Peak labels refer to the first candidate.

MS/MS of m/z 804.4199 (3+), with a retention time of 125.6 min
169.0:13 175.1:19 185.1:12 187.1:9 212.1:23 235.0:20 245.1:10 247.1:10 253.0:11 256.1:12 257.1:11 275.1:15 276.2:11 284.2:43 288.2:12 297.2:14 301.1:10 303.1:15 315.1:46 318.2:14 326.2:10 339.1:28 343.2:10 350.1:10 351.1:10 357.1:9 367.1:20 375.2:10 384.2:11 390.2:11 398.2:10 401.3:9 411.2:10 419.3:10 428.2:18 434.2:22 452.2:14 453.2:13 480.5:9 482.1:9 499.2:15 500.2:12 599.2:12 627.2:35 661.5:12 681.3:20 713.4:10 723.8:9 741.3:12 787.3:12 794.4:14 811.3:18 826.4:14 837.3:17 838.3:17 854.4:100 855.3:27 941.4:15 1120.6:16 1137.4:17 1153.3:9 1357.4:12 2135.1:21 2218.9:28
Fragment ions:
* 297.2 = y3-H2O
* 315.1 = y3
* 367.1 = b3-NH3
* 384.2 = b3
* 398.2 = y8++
* 434.2 = y4-H2O
* 452.2 = y4
* 499.2 = b4
* 599.2 = a5
* 627.2 = b5
* 681.3 = y7
* 794.4 = y8
* 826.4 = a7
* 837.3 = b7-NH3
* 854.4 = b7
* 855.3 = b7 M+1
* 941.4 = y9
* 1120.6 = b10-NH3
* 1137.4 = b10
* 1357.4 = b12
Candidate: [Carbamyl]-ALRDQLNPGEYGLFLGTAHPAK
P(correct): 0.80
Other candidates: something else, 0.20

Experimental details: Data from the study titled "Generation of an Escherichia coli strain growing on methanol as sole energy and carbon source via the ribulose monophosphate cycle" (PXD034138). The sample was sourced from Escherichia coli. Proteins were proteolysed with trypsin. MS used: Orbitrap Fusion Lumos. Fragment m/z values are accurate only to about 0.5.